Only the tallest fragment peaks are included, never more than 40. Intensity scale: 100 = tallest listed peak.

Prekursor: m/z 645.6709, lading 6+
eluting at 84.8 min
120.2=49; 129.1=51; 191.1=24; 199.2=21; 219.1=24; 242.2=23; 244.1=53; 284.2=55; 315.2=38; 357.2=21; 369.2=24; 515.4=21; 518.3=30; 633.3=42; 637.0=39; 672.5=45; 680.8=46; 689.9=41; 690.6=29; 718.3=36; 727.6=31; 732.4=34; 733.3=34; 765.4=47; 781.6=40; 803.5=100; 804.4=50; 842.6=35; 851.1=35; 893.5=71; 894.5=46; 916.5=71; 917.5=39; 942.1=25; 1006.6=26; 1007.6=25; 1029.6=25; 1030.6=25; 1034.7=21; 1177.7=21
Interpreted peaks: none made
Shortlist: no confident match
Observed mass: 3867.982 Da

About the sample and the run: organism=Mus musculus. Conditions of this sample: strain: TX1072 female embryonic stem cell line or derived clone; material: embryonic stem cell nuclear extract; extract: anti-FLAG immunoprecipitation, on-bead digest. The digesting enzyme was trypsin. Acquisition details: instrument Orbitrap Fusion, fragmentation HCD. Low-resolution MS/MS; allow 0.5 m/z on fragment masses.